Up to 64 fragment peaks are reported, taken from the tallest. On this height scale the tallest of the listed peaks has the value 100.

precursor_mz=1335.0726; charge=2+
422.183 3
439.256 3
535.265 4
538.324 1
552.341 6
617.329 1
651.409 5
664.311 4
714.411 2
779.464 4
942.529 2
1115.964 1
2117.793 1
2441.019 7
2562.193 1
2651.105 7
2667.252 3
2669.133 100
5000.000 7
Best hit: IDPLLVQYDNDDDC[Carbamidomethyl]EEAELC[Carbamidomethyl]SR (good, 90%)
PTMs: carbamidomethylation on C14 and carbamidomethylation on C20; Formula: C109H169N29O45S2; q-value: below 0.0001
Ions assigned:
- 422.183: y3+
- 535.265: y4+
- 664.311: y5+
- 2117.793: y17+
- 1115.964: y18++
- 2441.019: y20+
- 439.256: b4+
- 552.341: b5+
- 651.409: b6+
- 779.464: b7+
- 942.529: b8+
- 2669.133: parent+

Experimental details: Sampled organism(s): Adineta vaga. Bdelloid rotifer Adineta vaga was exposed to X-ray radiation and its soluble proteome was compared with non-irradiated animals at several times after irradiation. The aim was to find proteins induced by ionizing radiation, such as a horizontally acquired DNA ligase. Conditions of this sample: material: whole animal soluble protein extract. Digest: trypsin. Source instrument: timsTOF Pro.